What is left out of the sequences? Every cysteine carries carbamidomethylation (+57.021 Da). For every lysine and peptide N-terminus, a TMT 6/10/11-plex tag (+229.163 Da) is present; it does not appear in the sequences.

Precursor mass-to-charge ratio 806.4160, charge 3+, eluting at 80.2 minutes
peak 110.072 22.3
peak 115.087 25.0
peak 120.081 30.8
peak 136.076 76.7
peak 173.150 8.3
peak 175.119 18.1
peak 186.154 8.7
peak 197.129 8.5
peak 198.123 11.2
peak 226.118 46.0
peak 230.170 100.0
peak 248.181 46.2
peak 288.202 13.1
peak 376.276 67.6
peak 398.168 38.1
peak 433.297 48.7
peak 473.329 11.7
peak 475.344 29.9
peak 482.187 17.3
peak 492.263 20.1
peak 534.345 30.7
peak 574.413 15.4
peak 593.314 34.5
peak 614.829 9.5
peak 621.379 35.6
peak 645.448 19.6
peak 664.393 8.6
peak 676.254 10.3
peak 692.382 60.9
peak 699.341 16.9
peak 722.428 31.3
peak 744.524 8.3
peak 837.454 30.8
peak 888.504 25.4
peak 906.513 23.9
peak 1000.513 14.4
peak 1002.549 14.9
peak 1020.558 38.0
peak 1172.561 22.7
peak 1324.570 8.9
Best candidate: FN(deam)TVITNPQGDYDTSTGK
How sure: almost certain
Theoretical neutral mass: 2416.2164 Da
Precursor mass error: +4.0 ppm
Fragment matches:
376.28	y_1 +K
433.30	y_2 +G
534.35	y_3 +T
621.38	y_4 +S
722.43	y_5 +T
837.45	y_6 +D
1000.51	y_7 +Y
1172.56	y_9 +GD
699.34	y_11 2+ +PQ
492.26	b_2 +FN(deam)
593.31	b_3 +T
692.38	b_4 +V
906.51	b_6 +IT
1020.56	b_7 +N
888.50	b_6-H2O
1002.55	b_7-H2O
198.12	internal PQ-CO
226.12	internal PQ
398.17	internal PQGD
676.25	internal PQGDYD
120.08	Imm-F
136.08	Imm-Y
230.17	cleaved tag

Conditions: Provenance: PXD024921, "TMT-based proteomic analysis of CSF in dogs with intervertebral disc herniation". Species sampled: Canis lupus familiaris. Experimental condition: material: cerebrospinal fluid; multiplexed groups: intervertebral disc herniation and healthy control, with pooled internal standard. Enzyme: trypsin. For these measurements the instrument was Q Exactive Plus.